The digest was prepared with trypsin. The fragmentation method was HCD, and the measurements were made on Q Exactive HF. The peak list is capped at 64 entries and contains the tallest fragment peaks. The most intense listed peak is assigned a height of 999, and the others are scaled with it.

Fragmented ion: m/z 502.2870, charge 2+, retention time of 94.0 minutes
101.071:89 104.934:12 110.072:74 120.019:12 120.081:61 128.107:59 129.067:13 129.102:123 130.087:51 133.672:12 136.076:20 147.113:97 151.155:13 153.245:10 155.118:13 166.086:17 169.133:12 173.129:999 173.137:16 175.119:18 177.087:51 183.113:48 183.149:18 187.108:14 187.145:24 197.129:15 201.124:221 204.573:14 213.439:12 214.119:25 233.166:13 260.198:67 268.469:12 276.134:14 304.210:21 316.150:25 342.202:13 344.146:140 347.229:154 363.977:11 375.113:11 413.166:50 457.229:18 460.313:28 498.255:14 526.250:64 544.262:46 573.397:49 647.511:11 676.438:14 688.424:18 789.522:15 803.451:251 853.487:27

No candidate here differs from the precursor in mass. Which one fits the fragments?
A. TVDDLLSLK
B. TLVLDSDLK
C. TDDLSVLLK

Select A (TVDDLLSLK). In terms of matched b and y ions, the counts are 10 for A, 2 for B and 2 for C.

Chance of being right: 99%
Annotation: 147.113 -> y1, 260.198 -> y2, 347.229 -> y3, 460.313 -> y4, 573.397 -> y5, 688.424 -> y6, 803.451 -> y7, 201.124 -> b2, 316.150 -> b3, 544.262 -> b5, 129.102 -> y1-H2O, 130.087 -> y1-NH3, 183.113 -> b2-H2O, 413.166 -> b4-H2O, 526.250 -> b5-H2O, 173.129 -> a2, 342.202 -> int. DLL, 344.146 -> int. DDL, 457.229 -> int. DDLL